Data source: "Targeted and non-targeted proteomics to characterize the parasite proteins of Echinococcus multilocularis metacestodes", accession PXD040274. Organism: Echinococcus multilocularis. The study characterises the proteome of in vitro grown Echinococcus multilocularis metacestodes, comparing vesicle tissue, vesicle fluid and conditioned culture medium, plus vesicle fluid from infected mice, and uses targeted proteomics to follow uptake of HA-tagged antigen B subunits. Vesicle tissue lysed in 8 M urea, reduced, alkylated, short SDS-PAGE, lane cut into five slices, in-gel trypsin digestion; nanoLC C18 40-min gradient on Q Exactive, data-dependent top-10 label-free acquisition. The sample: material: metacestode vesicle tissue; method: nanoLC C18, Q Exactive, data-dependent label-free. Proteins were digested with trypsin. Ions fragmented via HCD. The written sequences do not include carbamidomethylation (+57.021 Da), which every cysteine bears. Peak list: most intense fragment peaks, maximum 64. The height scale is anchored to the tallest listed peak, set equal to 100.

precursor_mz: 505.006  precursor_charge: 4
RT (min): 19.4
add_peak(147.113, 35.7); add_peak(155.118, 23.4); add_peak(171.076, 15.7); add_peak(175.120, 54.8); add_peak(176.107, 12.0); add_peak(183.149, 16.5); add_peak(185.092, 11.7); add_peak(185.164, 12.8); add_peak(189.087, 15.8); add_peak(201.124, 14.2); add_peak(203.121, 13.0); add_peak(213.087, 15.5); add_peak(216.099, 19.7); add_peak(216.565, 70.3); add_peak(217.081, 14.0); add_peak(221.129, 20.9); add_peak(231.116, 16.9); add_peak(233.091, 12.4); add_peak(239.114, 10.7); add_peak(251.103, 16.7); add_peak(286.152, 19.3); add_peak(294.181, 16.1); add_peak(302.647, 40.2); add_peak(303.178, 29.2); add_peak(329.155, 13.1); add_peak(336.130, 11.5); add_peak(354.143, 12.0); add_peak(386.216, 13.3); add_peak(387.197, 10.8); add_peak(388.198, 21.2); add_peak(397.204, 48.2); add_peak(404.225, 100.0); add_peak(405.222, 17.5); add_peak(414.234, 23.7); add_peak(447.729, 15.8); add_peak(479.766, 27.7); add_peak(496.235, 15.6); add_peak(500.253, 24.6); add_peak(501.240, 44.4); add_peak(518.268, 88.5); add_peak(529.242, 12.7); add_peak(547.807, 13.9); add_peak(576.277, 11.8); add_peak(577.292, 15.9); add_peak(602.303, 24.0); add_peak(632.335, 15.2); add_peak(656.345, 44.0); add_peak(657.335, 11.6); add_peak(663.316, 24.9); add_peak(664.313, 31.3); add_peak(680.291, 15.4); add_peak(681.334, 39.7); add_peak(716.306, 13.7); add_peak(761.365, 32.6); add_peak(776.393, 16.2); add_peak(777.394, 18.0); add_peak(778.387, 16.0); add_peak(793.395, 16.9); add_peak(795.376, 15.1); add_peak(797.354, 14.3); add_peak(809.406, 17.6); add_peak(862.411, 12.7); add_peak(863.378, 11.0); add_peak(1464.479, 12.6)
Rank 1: KVADKVTTDYTNYNTQR
Conf.: near certain, 99%
Elemental formula: C86H137N25O31
Calculated monoisotopic mass: 2015.9912 Da
Protein: Thyroid hormone receptor interactor 10 (EmuJ_000125900, A0A087VYS2)
Position in protein: 114-130
Species: Echinococcus multilocularis
Measured neutral mass: 2015.995 Da
Residues the ladder does not order: K1-D4, K5-D9, Y10-T11
Assigned peaks:
  175.120 y1
  189.087 int. TD-28
  201.124 int. VT
  216.099 int. TN
  217.081 int. TD
  286.152 y2-17
  303.178 y2
  386.216 y3-18
  387.197 y3-17
  397.204 b4-17
  404.225 y3
  414.234 b4
  479.766 b9^2
  500.253 y4-18
  501.240 y4-17
  518.268 y4
  663.316 y5-18
  664.313 y5-17
  680.291 y11-17^2
  681.334 y5
  795.376 y6